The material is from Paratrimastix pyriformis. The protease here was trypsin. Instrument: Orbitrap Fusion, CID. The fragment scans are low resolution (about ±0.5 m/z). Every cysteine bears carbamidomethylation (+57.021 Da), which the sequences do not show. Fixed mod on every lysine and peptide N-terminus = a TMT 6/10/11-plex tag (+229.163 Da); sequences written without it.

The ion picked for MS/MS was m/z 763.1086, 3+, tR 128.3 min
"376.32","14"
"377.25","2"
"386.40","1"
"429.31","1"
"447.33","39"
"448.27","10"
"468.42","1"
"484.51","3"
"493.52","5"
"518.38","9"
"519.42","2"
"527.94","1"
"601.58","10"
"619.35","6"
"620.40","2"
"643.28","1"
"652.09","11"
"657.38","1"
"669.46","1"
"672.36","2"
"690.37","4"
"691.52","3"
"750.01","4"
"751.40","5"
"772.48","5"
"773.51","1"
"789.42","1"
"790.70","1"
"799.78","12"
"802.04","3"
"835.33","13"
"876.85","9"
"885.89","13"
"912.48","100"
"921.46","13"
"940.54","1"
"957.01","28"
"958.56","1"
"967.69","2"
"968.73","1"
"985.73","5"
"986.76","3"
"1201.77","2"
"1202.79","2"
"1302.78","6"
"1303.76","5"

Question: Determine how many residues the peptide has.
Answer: Number of residues: 19.

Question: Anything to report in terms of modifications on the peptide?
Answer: No modifications to list.

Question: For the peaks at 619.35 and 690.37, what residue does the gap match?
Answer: It works out to 71.02, which fits alanine (A) (residue mass 71.04).

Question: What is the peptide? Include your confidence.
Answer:
- SLGVADPANFTPVVATAAK - near certain

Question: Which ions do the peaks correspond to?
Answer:
m/z 376.32: y1 +K
m/z 447.33: y2 +A
m/z 518.38: y3 +A
m/z 619.35: y4 +T
m/z 690.37: y5 +A
m/z 985.73: y8 +PVV
m/z 493.52: y8^2
m/z 772.48: b6
m/z 940.54: b8 +PA
m/z 1201.77: b10 +NF
m/z 601.58: b10^2
m/z 1302.78: b11 +T
m/z 652.09: b11^2
m/z 799.78: b14^2 +PVV
m/z 835.33: b15^2 +A
m/z 885.89: b16^2 +T
m/z 921.46: b17^2 +A
m/z 957.01: b18^2 +A
m/z 967.69: y8-H2O
m/z 876.85: b16-H2O^2
m/z 912.48: b17-H2O^2 or a8
m/z 377.25: y1+i
m/z 448.27: y2+i
m/z 519.42: y3+i
m/z 620.40: y4+i
m/z 773.51: b6+i
m/z 968.73: y8-H2O+i
m/z 986.76: y8+i
m/z 1202.79: b10+i
m/z 1303.76: b11+i

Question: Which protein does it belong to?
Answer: Uncharacterized protein (PAPYR_11318, A0ABQ8U5T1), residues 180 to 198.

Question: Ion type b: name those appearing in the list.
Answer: b6, b8, b10, b11, b14, b15, b16, b17 and b18.

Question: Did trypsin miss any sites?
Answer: None were missed.